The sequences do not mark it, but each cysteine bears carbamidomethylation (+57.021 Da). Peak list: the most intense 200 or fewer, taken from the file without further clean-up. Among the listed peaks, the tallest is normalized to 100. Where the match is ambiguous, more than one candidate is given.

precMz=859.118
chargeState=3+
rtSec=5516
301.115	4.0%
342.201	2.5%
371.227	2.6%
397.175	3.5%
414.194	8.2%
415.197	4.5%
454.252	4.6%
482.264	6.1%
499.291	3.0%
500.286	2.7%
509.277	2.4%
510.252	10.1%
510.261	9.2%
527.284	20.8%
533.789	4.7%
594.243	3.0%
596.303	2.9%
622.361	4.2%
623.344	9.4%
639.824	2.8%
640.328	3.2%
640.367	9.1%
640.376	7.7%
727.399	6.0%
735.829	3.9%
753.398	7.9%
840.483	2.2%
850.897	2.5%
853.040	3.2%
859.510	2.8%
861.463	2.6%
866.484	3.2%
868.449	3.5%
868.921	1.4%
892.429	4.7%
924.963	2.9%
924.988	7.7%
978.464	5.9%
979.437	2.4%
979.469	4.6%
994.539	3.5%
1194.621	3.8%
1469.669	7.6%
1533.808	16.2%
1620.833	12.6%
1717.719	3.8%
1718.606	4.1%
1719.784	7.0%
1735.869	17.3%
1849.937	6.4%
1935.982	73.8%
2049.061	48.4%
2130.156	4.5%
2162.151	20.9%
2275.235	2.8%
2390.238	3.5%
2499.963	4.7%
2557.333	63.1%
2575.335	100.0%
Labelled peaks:
- y4, 454.252
- y7, 753.398
- y8, 866.484
- y9, 994.539
- y11, 1194.621
- y14, 1533.808
- y15, 1620.833
- y16, 1735.869
- y17++, 924.988
- y18, 1935.982
- y19, 2049.061
- y20, 2162.151
- y21, 2275.235
- y22, 2390.238
- b3, 301.115
- b4, 414.194
- b5, 527.284
- b6, 640.367
- b7, 727.399
- b8, 840.483
- b4-NH3, 397.175
- b5-H2O, 509.277
- b5-NH3, 510.252
- b6-H2O, 622.361
- b6-NH3, 623.344
- a5, 499.291
- precursor, 2575.335
- int. DLL, 342.201
- b4 M+1, 415.197
Suggested sequence: QGDLLISLDSPELEAQLDALHAAR
Est. probability: 99%
Modifications: none
Theoretical neutral mass: 2574.3289 Da
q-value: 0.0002

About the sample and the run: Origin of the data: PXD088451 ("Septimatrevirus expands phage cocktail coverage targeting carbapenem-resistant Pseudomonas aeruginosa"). The digestion used trypsin. Acquired on timsTOF HT.